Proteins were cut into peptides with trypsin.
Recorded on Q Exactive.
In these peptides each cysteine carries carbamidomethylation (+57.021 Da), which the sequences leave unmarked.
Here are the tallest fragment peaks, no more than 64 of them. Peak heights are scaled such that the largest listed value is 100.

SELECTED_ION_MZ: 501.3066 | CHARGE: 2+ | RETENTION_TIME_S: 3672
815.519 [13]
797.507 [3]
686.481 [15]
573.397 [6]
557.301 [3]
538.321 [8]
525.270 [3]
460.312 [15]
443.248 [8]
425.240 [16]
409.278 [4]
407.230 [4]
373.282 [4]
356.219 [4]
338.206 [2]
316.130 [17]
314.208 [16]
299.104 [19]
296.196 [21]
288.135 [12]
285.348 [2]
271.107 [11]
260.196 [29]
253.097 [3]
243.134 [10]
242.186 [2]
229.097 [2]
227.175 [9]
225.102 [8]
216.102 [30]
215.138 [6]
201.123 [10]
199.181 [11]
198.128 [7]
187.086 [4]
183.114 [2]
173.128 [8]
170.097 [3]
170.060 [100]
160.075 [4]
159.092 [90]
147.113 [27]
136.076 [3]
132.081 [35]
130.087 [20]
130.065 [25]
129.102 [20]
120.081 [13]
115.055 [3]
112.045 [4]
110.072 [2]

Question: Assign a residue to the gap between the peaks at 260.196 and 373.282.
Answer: Spacing 113.086 -> leucine or isoleucine (L/I), residue mass 113.084.

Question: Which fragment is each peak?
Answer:
- y1, 147.11
- y2, 260.20
- y3, 373.28
- y4, 460.31
- y5, 573.40
- y6, 686.48
- y7, 815.52
- b2, 316.13
- y1-H2O, 129.10
- y1-NH3, 130.09
- y2-H2O, 242.19
- y7-H2O, 797.51
- a2, 288.14
- internal IIS-H2O, 296.20
- internal IIS, 314.21
- internal EII-H2O, 338.21
- internal EII, 356.22
- internal EIIS, 443.25
- immonium W, 159.09

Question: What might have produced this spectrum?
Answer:
- WEIISILK (very strong)

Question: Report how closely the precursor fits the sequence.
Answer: m/z (calc) = 501.3051; error = +2.9 ppm.

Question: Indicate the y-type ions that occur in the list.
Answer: y1, y2, y3, y4, y5, y6 and y7.